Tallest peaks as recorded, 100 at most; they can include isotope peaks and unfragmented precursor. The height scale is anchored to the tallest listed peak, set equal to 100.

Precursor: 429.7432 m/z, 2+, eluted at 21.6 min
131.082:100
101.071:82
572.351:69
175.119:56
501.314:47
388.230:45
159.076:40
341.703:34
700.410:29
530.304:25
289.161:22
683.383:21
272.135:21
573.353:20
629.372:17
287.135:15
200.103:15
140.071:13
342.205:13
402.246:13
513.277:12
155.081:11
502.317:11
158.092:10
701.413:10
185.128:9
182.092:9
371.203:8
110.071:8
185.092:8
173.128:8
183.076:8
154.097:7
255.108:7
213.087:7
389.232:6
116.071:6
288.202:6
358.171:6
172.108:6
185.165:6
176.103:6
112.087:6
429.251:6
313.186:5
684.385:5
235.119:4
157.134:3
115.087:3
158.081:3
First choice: SAQAIVNR
Certainty: secure
Formula: C35H63N13O12
Monoisotopic mass: 857.4719 Da
Precursor mass error: -0.1 ppm
Cleavages seen: 6 of 7
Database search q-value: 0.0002
Organism: Synechococcus elongatus
Peak identities: 175.119 y1 | 289.161 y2 | 388.230 y3 | 501.314 y4 | 572.351 y5 | 700.410 y6 | 159.076 b2 | 287.135 b3 | 358.171 b4 | 158.092 y1-NH3 | 272.135 y2-NH3 | 371.203 y3-NH3 | 683.383 y6-NH3 | 131.082 a2 | 157.134 internal AI-CO | 172.108 internal AQ-CO | 185.128 internal AI | 200.103 internal AQ | 313.186 internal QAI | 101.071 Imm-Q | 112.087 Imm-R-NH3 | 389.232 y3 isotope | 502.317 y4 isotope | 573.353 y5 isotope | 684.385 y6-NH3 isotope | 701.413 y6 isotope

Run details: Sampled organism(s): Synechococcus elongatus PCC 7942 = FACHB-805. Sample conditions: strain: PCC 7942; material: isolated thylakoid membranes; genotype: wild type; medium: BG11; treatment: growth light (40 µmol photons m-2 s-1); time: 14 days. The digest was prepared with trypsin. The experiment used Q Exactive as its mass spectrometer.